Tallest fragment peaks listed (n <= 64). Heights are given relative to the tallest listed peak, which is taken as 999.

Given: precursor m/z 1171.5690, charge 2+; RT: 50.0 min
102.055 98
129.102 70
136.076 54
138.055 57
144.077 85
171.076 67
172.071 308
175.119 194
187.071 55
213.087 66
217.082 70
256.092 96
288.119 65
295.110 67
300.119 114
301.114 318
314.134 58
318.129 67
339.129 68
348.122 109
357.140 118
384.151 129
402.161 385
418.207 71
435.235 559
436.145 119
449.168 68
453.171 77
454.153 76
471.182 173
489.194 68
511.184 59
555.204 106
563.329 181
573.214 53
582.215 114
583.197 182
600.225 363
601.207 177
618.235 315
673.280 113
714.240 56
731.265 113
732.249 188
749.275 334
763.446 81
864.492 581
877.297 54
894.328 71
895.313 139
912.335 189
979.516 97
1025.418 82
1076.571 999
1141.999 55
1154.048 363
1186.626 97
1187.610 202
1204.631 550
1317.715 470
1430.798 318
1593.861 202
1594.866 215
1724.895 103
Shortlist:
1. (cam)-GGETSEMYLIQPDTSIKPYR, probability 70%
Peak assignments: 175.119 [y1], 435.235 [y3], 563.329 [y4], 763.446 [y6], 864.492 [y7], 979.516 [y8], 1076.571 [y9], 1204.631 [y10], 1317.715 [y11], 1430.798 [y12], 1593.861 [y13], 1724.895 [y14], 172.071 [b2], 301.114 [b3], 402.161 [b4], 489.194 [b5], 618.235 [b6], 749.275 [b7], 912.335 [b8], 1025.418 [b9], 418.207 [y3-NH3], 1186.626 [y10-H2O], 1187.610 [y10-NH3], 384.151 [b4-H2O], 471.182 [b5-H2O], 600.225 [b6-H2O], 731.265 [b7-H2O], 894.328 [b8-H2O], 144.077 [a2], 187.071 [int. GE], 213.087 [int. PD], 217.082 [int. SE], 288.119 [int. GET], 295.110 [int. MY], 300.119 [int. ETS-H2O], 314.134 [int. PDT], 318.129 [int. ETS], 348.122 [int. SEM], 449.168 [int. TSEM], 511.184 [int. SEMY], 102.055 [immonium E], 136.076 [immonium Y], 1594.866 [y13 isotope]

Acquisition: The sample is from Mus musculus. Conditions of this sample: strain: CD1; material: plasma; extract: heparin-bound fraction; health: normal pancreas. Protein cleavage by trypsin. MS instrument: Q Exactive.